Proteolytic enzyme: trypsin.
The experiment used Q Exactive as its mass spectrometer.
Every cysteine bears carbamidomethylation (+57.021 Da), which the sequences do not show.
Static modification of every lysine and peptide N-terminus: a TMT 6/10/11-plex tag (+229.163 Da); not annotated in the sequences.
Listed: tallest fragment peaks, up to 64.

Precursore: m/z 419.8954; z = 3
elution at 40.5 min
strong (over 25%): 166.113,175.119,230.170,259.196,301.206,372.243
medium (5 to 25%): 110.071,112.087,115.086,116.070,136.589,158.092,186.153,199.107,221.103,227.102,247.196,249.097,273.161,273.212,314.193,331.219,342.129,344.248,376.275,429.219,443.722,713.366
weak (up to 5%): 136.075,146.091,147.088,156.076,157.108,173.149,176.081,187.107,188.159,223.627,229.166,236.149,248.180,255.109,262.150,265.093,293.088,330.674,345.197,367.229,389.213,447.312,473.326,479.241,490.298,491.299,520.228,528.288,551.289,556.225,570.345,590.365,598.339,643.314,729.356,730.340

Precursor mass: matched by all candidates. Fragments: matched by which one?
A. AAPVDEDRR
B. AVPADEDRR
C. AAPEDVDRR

AAPEDVDRR, labeled C. For the b and y ions, the match counts are 8 for A, 6 for B and 12 for C.

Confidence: 0.99
Matched peaks: y1 (175.119), y2 (331.219), y2 2+ (166.113), y3 2+ (223.627), y4 2+ (273.161), y5 2+ (330.674), y7 2+ (443.722), y8 2+ (479.241), b1 (301.206), b2 (372.243), b4 (598.339), b5 (713.366), y1-H2O (157.108), y1-NH3 (158.092), y2-NH3 (314.193), y3-NH3 (429.219), y4-NH3 (528.288), y5-NH3 (643.314), a1 (273.212), a2 (344.248), a4 (570.345), internal PE-CO (199.107), internal PE (227.102), internal PED (342.129), internal PEDVD (556.225), imm(R-NH3) (112.087), intact tag (230.170)